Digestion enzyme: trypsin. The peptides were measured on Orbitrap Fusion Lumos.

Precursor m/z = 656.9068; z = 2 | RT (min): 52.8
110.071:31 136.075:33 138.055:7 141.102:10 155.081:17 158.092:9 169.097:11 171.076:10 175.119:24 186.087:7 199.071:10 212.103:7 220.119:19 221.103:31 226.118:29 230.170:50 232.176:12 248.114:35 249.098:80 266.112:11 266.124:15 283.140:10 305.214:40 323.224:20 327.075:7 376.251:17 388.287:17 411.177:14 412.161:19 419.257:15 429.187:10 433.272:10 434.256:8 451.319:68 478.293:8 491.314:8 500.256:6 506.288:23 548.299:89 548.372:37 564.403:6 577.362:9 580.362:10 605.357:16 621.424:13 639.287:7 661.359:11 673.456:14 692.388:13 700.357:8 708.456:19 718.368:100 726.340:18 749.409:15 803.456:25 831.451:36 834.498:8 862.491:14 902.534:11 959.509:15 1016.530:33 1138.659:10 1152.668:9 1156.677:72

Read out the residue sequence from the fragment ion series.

A precursor at m/z 656.9068 with charge 2+ means a neutral mass of 1311.799 Da.

From a start of water plus a proton (19.018), the y ions read from the C-terminal end:
y1 451.319: +432.301 = K(+304.21)
y2 564.403: +113.084 = L/I
y3 621.424: +57.021 = G
y4 708.456: +87.032 = S
End of the y ladder to MH+: 604.35 = an unassigned stretch

The b-ion series, read from the N-terminus, with a start of 1.007 (one proton):
b1 419.257: +418.250 = N with the terminal +304.21
b2 506.288: +87.031 = S
b3 605.357: +99.069 = V
b4 692.388: +87.031 = S
b5 749.409: +57.021 = G
b6 862.491: +113.082 = L/I
From the final b ion to the whole peptide (MH+ minus water): 432.30 = K(+304.21)

Match = (tmtpro)-NSVSGIK(tmtpro), mass (calc.) = 1311.801 Da. The steps do not tell L from I, so the letters chosen there are not shown by the ladders.

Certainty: secure, 99%
Assigned peaks:
451.319,y1
305.214,tag ion
506.288,b2
708.456,y4
605.357,b3
419.257,b1
749.409,b5
862.491,b6
692.388,b4
621.424,y3
577.362,a3
478.293,a2
834.498,a6
564.403,y2